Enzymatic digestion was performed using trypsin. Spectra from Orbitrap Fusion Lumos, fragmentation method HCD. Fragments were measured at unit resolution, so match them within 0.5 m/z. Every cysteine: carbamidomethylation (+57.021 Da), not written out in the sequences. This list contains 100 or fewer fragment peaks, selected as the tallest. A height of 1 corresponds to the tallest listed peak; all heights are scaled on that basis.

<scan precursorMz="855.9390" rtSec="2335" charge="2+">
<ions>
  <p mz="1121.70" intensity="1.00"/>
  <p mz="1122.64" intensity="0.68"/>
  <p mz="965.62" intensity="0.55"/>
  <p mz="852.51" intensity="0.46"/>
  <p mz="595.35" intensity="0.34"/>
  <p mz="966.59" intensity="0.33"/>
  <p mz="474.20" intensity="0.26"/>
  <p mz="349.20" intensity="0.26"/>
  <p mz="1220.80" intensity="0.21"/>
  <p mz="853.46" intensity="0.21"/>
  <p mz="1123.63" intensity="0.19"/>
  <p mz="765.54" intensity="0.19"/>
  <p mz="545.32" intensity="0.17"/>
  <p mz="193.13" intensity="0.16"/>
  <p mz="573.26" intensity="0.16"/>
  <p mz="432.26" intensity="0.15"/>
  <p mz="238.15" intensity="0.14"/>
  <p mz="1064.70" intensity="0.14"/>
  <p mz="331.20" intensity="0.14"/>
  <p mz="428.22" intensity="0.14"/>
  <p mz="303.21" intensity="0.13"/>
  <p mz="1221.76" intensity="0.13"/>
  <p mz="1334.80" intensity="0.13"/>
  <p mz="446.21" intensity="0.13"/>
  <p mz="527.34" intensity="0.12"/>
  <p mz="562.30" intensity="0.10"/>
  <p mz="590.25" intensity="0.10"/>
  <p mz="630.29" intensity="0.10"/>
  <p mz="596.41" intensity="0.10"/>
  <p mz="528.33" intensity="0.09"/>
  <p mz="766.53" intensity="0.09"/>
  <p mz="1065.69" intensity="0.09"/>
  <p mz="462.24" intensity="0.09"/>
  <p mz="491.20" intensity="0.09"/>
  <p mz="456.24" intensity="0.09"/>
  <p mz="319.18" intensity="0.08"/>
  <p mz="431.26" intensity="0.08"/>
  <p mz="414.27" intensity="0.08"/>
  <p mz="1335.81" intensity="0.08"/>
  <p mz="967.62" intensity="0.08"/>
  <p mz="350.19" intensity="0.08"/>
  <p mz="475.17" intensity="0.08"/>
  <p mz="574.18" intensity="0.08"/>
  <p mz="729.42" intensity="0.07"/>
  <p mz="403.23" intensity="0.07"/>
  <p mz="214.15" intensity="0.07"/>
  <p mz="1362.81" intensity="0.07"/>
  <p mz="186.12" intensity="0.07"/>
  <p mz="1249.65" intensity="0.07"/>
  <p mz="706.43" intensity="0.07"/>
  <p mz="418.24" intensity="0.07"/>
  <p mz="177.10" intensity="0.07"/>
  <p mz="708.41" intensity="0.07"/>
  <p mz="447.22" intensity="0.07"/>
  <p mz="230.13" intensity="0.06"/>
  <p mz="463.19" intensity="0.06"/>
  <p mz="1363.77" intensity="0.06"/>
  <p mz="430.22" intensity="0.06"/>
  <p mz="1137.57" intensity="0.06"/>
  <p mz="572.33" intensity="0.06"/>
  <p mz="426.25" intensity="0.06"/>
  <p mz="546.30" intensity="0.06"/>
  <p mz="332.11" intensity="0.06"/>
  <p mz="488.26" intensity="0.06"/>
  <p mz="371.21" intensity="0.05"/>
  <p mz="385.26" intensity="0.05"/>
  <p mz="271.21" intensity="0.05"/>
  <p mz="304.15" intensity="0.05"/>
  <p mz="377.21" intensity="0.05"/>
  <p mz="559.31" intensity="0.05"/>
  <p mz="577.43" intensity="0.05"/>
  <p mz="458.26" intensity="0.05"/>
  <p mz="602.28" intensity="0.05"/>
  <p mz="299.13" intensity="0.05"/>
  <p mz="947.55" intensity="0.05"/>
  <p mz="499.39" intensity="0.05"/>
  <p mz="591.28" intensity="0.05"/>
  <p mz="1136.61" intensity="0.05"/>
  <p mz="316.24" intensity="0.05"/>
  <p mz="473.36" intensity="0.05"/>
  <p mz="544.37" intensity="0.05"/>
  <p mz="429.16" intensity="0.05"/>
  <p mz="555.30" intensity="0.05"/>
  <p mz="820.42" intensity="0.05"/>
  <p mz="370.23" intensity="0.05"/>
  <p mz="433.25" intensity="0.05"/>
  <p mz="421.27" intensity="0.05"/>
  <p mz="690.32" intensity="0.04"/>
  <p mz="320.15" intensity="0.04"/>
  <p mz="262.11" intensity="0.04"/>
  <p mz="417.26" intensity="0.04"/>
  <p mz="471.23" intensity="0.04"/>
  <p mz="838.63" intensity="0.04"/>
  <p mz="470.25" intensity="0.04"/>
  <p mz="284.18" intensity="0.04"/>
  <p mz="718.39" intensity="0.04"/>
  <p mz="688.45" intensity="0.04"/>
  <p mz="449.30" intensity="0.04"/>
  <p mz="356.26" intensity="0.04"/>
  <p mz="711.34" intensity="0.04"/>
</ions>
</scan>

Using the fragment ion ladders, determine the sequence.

The precursor appears at m/z 855.9390 with charge 2+; its neutral mass is 1709.863 Da.

y ions in order from the C-terminus, measured from water plus a proton (19.018):
y(n) 303.21: +284.19 = a gap (could be F + H, or H + M(+15.99), or K/Q + R, in either order)
y(n) 432.26: +129.05 = E
y(n) 595.35: +163.09 = Y
y(n) 708.41: +113.06 = L/I
y(n) 765.54: +57.13 = G
y(n) 852.51: +86.97 = S
y(n) 965.62: +113.11 = L/I
y(n) 1064.70: +99.08 = V
y(n) 1121.70: +57.00 = G
y(n) 1220.80: +99.10 = V
y(n) 1334.80: +114.00 = N
The whole peptide (MH+) lies 376.07 above the last y ion, matching an unread stretch

b ladder (N-terminus first), start = proton (1.007):
b(n) 230.13: +229.12 = a gap (could be D + N, or K/Q + T, in either order)
b(n) 377.21: +147.08 = F
b(n) 491.20: +113.99 = N
b(n) 590.25: +99.05 = V

Reading, N- to C-terminus: [229.12 Da]FNVGVLSGLYE[284.19 Da] (unresolved stretches are given as masses). L stands for leucine or isoleucine, which have the same mass.

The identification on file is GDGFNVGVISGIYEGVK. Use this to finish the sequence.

GDG accounts for the 229.12 gap (calc. 229.070).
GVK accounts for the 284.19 gap (calc. 284.185).
Its calculated mass is 1709.862 Da, and the precursor gives 1709.863.

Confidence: confident
Fragment assignments:
303.21	y3 +GVK
432.26	y4 +E
595.35	y5 +Y
708.41	y6 +I
765.54	y7 +G
852.51	y8 +S
965.62	y9 +I
1064.70	y10 +V
1121.70	y11 +G
1220.80	y12 +V
1334.80	y13 +N
230.13	b3 +GDG
377.21	b4 +F
491.20	b5 +N
590.25	b6 +V
414.27	y4-H2O
577.43	y5-H2O
947.55	y9-H2O
473.36	b5-H2O
474.20	b5-NH3
572.33	b6-H2O
573.26	b6-NH3
630.29	b7-NH3
729.42	b8-NH3
349.20	a4
562.30	a6
718.39	a8
433.25	y4 isotope
475.17	b5-NH3 isotope
574.18	b6-NH3 isotope
591.28	b6 isotope
596.41	y5 isotope
766.53	y7 isotope
853.46	y8 isotope
966.59	y9 isotope
1065.69	y10 isotope
1122.64	y11 isotope
1221.76	y12 isotope
1335.81	y13 isotope